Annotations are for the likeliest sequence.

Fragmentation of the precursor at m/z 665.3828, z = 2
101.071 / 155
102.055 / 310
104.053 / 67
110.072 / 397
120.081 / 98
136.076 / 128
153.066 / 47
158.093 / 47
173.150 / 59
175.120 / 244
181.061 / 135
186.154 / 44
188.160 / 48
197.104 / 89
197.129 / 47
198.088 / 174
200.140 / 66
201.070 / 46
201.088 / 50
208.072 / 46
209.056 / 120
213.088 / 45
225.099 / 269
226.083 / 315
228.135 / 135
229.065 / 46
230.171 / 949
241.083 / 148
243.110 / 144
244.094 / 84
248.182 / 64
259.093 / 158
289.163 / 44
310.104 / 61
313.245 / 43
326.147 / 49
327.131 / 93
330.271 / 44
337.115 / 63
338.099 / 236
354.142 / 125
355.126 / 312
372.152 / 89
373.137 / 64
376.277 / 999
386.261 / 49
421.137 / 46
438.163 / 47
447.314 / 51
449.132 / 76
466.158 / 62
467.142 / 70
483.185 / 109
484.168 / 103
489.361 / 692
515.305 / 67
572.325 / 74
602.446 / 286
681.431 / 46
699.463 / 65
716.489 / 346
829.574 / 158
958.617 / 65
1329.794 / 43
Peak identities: 376.277 = y1, 489.361 = y2, 602.446 = y3, 716.489 = y4, 829.574 = y5, 958.617 = y6, 243.110 = b2, 372.152 = b3, 699.463 = y4-NH3, 225.099 = b2-H2O, 226.083 = b2-NH3, 354.142 = b3-H2O, 355.126 = b3-NH3, 483.185 = b4-H2O, 484.168 = b4-NH3, 101.071 = a1, 200.140 = internal-LN-CO, 228.135 = internal-LN, 241.083 = internal-EE-H2O, 244.094 = internal-NE, 259.093 = internal-EE, 373.137 = internal-NEE, 102.055 = immonium E, 230.171 = whole tag
Assignment: QNEELNLLK(tmt), 99%
Chemical formula: C55[13C]4H101N14[15N]O19
Bond coverage: 7 of 8
From protein: Kinectin (KTN1, Q86UP2)
Species: Homo sapiens
Neutral mass: 1328.751 Da

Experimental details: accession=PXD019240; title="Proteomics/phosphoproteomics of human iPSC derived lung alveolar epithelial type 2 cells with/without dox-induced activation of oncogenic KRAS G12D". The material is from Homo sapiens. Conditions of this sample: strain: iPSC line with NKX2-1 GFP and SFTPC tdTomato reporters; material: iPSC-derived alveolar epithelial type 2 cells; genotype: doxycycline-inducible KRAS G12D in AAVS1; extract: whole proteome; tmt mix: doxycycline vs vehicle. Proteins were subjected to digestion with trypsin. Instrument | Q Exactive HF-X. These are deconvoluted peaks, so an ion of higher charge, the precursor included, can appear at its 1+ m/z.